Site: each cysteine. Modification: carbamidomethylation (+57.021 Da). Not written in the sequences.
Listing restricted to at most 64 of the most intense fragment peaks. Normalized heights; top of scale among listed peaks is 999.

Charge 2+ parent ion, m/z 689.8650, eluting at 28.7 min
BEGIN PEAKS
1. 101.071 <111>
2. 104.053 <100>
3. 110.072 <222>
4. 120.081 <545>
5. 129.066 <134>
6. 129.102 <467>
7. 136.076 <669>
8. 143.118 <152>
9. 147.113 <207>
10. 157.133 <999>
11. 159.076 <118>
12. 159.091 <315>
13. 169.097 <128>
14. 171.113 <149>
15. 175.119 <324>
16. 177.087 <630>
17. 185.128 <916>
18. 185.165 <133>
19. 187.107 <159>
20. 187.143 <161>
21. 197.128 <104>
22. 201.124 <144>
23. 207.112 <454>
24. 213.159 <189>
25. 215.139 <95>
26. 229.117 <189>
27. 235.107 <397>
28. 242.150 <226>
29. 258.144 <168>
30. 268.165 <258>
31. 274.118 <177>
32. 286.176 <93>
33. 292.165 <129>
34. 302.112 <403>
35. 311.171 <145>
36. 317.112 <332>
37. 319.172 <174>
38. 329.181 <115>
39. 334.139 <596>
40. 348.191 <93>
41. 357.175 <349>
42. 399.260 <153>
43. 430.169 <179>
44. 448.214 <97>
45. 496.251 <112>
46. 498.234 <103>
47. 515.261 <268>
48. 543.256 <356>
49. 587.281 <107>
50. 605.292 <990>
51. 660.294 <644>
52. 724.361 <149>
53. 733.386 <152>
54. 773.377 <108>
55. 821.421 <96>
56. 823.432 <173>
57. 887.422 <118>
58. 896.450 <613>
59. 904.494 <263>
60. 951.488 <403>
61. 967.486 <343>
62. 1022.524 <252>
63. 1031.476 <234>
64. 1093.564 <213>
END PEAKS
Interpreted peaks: y1 +R 175.119, y4 +GTY 496.251, y6 +EV 724.361, y7 +V 823.432, y9 +GA 951.488, y10 +A 1022.524, y11 +A 1093.564, b2 +VS 187.107, b3 +V 286.176, b2-H2O 169.097, b3-H2O 268.165, imm Y 136.076
Leading candidate: VSVAAGAVEVGTYR (probable, 90%)
Chemical formula: C60H99N17O20
Backbone bonds with an ion: 8 of 13

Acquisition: The sample was prepared from Arabidopsis thaliana. Anthers at flower stages 12-15 were collected; proteins were immunoprecipitated via the FLAG or GFP tag and analysed by LC-MS/MS on an LTQ instrument. Sample conditions: material: anthers; time: flower stage 12-15; genotype: wild type; extract: anti-FLAG immunoprecipitation. Proteins were subjected to digestion with trypsin. Fragment spectra were generated by HCD and measured on LTQ.